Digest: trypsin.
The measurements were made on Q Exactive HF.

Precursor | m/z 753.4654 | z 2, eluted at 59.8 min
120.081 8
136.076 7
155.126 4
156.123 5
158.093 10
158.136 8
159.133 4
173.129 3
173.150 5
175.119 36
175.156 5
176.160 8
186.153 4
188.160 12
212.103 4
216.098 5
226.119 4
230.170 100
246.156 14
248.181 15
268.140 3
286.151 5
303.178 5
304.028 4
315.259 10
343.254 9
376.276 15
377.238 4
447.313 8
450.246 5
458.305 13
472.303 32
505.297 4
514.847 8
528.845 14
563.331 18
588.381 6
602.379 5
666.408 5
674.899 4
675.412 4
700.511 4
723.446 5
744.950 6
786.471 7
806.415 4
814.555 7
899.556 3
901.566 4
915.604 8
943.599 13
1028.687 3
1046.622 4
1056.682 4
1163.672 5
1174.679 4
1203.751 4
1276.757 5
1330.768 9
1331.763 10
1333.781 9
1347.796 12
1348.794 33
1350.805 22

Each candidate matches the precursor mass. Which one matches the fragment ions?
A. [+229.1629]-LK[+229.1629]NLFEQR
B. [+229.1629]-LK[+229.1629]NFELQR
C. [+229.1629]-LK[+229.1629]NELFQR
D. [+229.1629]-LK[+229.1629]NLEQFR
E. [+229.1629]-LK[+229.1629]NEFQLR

C ([+229.1629]-LK[+229.1629]NELFQR). Totals of matched b and y ions: 10 for A, 10 for B, 16 for C, 10 for D and 10 for E.

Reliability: high, 99%
Ions assigned: 120.081 [imm F]; 158.093 [y1-NH3]; 175.119 [y1]; 230.170 [tag ion]; 286.151 [y2-NH3]; 303.178 [y2]; 315.259 [a1]; 343.254 [b1]; 450.246 [y3]; 472.303 [b4²⁺]; 528.845 [b5²⁺]; 563.331 [y4]; 602.379 [b6²⁺]; 666.408 [b7²⁺]; 700.511 [b2]; 744.950 [parent-NH3²⁺]; 806.415 [y6]; 814.555 [b3]; 915.604 [a4]; 943.599 [b4]; 1028.687 [a5]; 1056.682 [b5]; 1163.672 [y7]; 1203.751 [b6]